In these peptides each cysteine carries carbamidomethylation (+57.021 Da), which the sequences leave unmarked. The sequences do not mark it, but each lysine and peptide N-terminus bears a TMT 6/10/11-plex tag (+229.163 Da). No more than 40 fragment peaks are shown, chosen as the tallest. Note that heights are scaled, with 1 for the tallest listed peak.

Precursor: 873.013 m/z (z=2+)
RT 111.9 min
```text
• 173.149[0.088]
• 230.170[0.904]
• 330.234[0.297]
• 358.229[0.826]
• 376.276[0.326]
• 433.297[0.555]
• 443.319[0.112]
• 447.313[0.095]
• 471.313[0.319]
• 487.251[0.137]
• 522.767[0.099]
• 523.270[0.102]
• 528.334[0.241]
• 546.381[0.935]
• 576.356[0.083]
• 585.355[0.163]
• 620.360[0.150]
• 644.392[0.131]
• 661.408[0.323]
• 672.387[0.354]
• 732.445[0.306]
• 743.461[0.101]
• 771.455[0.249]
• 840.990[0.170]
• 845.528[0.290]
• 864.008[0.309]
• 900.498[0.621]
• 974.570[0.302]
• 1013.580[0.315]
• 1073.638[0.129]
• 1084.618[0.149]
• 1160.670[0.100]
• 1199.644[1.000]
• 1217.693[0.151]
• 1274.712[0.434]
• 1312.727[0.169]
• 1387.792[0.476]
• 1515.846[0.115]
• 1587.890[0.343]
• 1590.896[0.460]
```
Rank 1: QLGGSVELADIGK
Assignment confidence: secure
Lower-ranked matches: none
Chemical formula: C71[13C]8H135N17[15N]2O24; Calculated monoisotopic mass: 1744.0136 Da; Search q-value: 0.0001; Source protein: Cytosolic non-specific dipeptidase (CNDP2, A0ABI7X4T6); Protein positions: 54-66; Neutral mass: 1744.011 Da; Order not shown by the fragments: none
Assignments: 376.276 y1 | 433.297 y2 | 546.381 y3 | 661.408 y4 | 732.445 y5 | 845.528 y6 | 974.570 y7 | 1073.638 y8 | 1160.670 y9 | 1217.693 y10 | 1274.712 y11 | 1387.792 y12 | 358.229 b1 | 471.313 b2 | 528.334 b3 | 585.355 b4 | 672.387 b5 | 771.455 b6 | 900.498 b7 | 1013.580 b8 | 1084.618 b9 | 1199.644 b10 | 1312.727 b11 | 330.234 a1 | 443.319 a2 | 644.392 a5 | 743.461 a6 | 864.008 prec-H2O^2 | 230.170 cleaved tag

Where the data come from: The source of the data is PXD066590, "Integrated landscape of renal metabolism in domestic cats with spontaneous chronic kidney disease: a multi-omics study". Sampled organism(s): Felis catus. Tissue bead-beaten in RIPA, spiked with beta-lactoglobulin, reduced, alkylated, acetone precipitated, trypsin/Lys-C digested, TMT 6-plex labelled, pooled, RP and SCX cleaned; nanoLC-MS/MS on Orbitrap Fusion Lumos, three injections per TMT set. Conditions of this sample: material: kidney medulla. The peptides come from proteins digested with trypsin. Spectra from Orbitrap Fusion Lumos.